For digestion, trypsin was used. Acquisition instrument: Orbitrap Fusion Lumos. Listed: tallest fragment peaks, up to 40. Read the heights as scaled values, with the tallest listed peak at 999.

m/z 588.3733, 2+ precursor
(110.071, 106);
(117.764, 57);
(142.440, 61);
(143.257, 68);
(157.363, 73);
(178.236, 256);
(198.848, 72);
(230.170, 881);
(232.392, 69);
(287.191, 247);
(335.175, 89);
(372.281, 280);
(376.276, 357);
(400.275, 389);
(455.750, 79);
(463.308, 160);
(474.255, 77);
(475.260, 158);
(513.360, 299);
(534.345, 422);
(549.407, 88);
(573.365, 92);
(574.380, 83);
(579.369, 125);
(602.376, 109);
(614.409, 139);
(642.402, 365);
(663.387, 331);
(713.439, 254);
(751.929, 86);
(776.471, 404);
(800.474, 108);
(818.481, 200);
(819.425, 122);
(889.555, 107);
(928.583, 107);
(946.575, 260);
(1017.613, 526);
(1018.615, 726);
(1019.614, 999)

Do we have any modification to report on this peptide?
Yes, it has a TMT 6/10/11-plex tag on the N-terminus and a TMT 6/10/11-plex tag on K7.

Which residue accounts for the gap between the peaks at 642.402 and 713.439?
The spacing of 71.037 matches alanine (A), whose residue mass is 71.037.

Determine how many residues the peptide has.
The peptide has 7 residues.

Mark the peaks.
230.17 (intact tag), 287.19 (b1+), 372.28 (a2+), 376.28 (y1+), 400.28 (b2+), 463.31 (y2+), 513.36 (b3+), 534.35 (y3+), 579.37 (p-H2O++), 614.41 (a4+), 642.40 (b4+), 663.39 (y4+), 713.44 (b5+), 776.47 (y5+), 800.47 (b6+), 889.56 (y6+)

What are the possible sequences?
- [+229.1629]-GILEASK[+229.1629] | 99%

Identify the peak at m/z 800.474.
That's b6+ at m/z 800.474, in other words the first 6 residues (GILEAS), charge 1+.

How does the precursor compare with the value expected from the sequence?
The expected m/z is 588.3736, making the error -0.6 ppm.